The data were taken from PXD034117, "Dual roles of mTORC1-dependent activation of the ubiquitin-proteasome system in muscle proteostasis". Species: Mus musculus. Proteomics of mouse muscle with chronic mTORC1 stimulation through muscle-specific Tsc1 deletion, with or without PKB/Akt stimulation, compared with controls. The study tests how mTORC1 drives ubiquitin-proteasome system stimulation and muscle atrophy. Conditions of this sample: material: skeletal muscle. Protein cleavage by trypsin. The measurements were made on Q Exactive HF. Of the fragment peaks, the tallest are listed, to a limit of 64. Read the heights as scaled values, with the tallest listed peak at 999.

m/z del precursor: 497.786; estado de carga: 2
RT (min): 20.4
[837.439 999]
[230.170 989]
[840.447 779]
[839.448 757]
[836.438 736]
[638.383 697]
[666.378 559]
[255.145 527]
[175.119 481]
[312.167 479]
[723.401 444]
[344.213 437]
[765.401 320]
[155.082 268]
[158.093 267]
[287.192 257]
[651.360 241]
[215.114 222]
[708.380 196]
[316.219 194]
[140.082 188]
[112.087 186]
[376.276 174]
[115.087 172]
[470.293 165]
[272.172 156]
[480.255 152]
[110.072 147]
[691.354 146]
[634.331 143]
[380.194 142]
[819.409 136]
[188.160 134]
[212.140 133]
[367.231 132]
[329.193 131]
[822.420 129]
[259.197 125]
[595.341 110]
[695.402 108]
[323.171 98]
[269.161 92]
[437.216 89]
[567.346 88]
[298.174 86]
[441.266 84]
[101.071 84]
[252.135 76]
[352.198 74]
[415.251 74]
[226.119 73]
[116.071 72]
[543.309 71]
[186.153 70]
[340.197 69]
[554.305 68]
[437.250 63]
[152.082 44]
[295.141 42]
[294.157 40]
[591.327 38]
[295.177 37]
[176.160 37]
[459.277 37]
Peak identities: 175.12 [y1 +R]; 272.17 [y2 +P]; 329.19 [y3 +G]; 554.31 [y6 +GPA]; 651.36 [y7 +P]; 708.38 [y8 +G]; 287.19 [b1 +[TMT6plex]-G]; 344.21 [b2 +G]; 441.27 [b3 +P]; 595.34 [b5 +GP]; 666.38 [b6 +A]; 723.40 [b7 +G]; 158.09 [y1-NH3]; 255.15 [y2-NH3]; 312.17 [y3-NH3]; 480.26 [y5-NH3]; 634.33 [y7-NH3]; 691.35 [y8-NH3]; 259.20 [a1]; 316.22 [a2]; 567.35 [a5]; 638.38 [a6]; 695.40 [a7]; 226.12 [int GPA]; 252.14 [int PGP]; 323.17 [int PGPA]; 380.19 [int PGPAG]; 112.09 [immonium R-NH3]; 230.17 [cleaved tag]
Putative peptide: [TMT6plex]-GGPGPAGPR
Reliability: very strong, 99%
Could also be: n/a
PTMs: a TMT 6/10/11-plex tag on the N-terminus; Chemical formula: C40[13C]4H72N13[15N]O12; Theoretical neutral mass: 993.5559 Da; Bonds covered: 7 of 8